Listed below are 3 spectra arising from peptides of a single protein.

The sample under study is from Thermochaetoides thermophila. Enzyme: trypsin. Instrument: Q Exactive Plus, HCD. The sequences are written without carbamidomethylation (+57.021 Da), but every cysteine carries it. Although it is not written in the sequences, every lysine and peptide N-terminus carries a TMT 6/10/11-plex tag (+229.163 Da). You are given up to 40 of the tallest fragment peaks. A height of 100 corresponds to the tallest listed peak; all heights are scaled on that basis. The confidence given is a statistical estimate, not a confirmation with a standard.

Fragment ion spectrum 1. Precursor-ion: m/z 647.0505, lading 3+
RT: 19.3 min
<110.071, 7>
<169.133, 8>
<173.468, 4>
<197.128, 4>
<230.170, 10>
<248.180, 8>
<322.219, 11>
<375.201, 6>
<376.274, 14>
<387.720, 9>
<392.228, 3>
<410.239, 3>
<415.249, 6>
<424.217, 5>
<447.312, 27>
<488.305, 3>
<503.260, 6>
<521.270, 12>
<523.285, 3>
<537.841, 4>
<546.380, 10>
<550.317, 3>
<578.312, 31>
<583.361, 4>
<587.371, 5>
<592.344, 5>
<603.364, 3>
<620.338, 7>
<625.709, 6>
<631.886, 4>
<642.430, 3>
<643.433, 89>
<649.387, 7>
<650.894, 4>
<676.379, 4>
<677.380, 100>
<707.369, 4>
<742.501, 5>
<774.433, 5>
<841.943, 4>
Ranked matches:
1. NAYVPPPTQVPVAK (99%)
Matched peaks:
mz,ion
169.133,int. VP-CO
197.128,int. VP
230.170,tag ion
322.219,y4++
376.274,y1
415.249,b2
424.217,int. PPTQ
447.312,y2
521.270,int. PPPTQ
523.285,int. PPTQV
546.380,y3
550.317,a3
578.312,b3
583.361,y9++
620.338,int. PPPTQV
631.886,y10++
643.433,y4
649.387,a4
677.380,b4
742.501,y5
774.433,b5

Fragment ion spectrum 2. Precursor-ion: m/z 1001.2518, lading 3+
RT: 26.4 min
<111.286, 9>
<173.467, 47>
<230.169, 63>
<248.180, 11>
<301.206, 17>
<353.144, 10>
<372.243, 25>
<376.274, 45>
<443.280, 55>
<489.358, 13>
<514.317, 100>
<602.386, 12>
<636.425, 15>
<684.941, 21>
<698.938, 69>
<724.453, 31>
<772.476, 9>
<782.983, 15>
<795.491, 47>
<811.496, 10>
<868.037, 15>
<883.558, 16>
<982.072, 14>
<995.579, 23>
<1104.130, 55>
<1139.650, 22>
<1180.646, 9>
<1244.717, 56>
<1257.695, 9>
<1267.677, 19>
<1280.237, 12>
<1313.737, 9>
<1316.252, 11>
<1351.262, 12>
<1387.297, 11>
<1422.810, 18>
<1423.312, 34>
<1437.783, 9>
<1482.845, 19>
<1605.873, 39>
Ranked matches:
1. AAAAPIAPFKPAGLSSGSANQFIK (99%)
Matched peaks:
mz,ion
230.169,tag ion
301.206,b1
372.243,b2
376.274,y1
443.280,b3
489.358,y2
514.317,b4
602.386,int. PFK
636.425,y3
698.938,b10++
724.453,b6
782.983,b12++
795.491,b7
811.496,b13++
868.037,b14++
883.558,int. PIAPFK
982.072,y15++
995.579,prec-NH3+++
1104.130,y17++
1139.650,y18++
1180.646,y9
1244.717,y20++
1267.677,y10
1280.237,y21++
1313.737,b23++
1351.262,y23++
1437.783,y12
1605.873,y14

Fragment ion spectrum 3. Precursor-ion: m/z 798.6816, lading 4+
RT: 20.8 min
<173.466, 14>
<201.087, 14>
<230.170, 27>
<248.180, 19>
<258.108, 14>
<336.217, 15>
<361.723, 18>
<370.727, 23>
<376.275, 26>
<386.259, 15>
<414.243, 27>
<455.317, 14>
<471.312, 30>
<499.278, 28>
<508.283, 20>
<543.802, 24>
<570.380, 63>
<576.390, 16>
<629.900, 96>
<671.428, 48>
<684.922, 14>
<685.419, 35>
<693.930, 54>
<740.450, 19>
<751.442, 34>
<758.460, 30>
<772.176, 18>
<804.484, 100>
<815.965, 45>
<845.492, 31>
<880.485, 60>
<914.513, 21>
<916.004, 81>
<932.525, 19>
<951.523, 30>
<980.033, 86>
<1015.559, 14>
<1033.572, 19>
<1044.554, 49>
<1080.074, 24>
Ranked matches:
1. AGLVTSSSTAEGAAEEDQPKPMSLK (99%)
Matched peaks:
mz,ion
201.087,int. AE
230.170,tag ion
258.108,int. AEG
376.275,y1
455.317,int. PK
471.312,b3
570.380,b4
576.390,y3
629.900,y7++
671.428,b5
684.922,y8-H2O++
685.419,y8-NH3++
693.930,y8++
740.450,b6-H2O
751.442,y9++
758.460,b6
804.484,y5
815.965,y10++
845.492,b7
880.485,y11++
914.513,b8-H2O
916.004,y12++
932.525,b8
951.523,y13++
980.033,y14++
1015.559,b9-H2O
1033.572,b9
1044.554,y15++
1080.074,y16++

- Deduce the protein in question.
  Putative myosin I binding protein (CTHT_0037770, G0S869, Chaetomium thermophilum).

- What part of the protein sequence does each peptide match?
  AAAAPIAPFKPAGLSSGSANQFIK (213-236), NAYVPPPTQVPVAK (247-260), AGLVTSSSTAEGAAEEDQPKPMSLK (284-308).

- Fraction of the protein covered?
  Coverage: 63 of 1215 residues, 5%.